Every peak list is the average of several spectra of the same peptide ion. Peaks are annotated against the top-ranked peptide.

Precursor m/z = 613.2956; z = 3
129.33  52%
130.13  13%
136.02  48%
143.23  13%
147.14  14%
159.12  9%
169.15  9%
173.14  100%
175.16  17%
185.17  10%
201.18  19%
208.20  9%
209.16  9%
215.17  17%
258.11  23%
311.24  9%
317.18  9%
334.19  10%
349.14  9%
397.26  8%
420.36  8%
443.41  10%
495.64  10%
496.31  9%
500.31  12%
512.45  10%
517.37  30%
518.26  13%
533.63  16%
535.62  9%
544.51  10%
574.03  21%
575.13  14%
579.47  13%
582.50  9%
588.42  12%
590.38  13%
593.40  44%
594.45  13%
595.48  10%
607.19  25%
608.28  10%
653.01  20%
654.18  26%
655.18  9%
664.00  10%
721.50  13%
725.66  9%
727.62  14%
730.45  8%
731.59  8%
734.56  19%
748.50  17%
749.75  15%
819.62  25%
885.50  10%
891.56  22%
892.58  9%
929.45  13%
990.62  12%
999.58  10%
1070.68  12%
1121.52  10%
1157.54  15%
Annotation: 136.02 imm Y, 147.14 y1, 173.14 a2, 201.18 b2, 258.11 b3, 334.19 y8^3, 420.36 y3 or b8^2, 443.41 y7^2, 500.31 y8^2 or y4-17, 517.37 y4, 518.26 y4 isotope, 579.47 y10^2, 588.42 y5, 734.56 y12^2, 748.50 y6, 819.62 y14^2, 885.50 y7, 999.58 y8, 1157.54 y10
Top hit: TVGLYFSANHC(cam)APC(cam)IK
Confidence in the match: 99%
PTMs: carbamidomethylation on C11 and carbamidomethylation on C14
Calculated monoisotopic mass: 1836.8651 Da
Order not fixed by the main ion series: T1-V2, Y5-F6, S7-A8, P13-I15

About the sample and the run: Sample: Zea mays. Which fragmentation method? HCD. Low-resolution MS/MS; allow 0.5 m/z on fragment masses.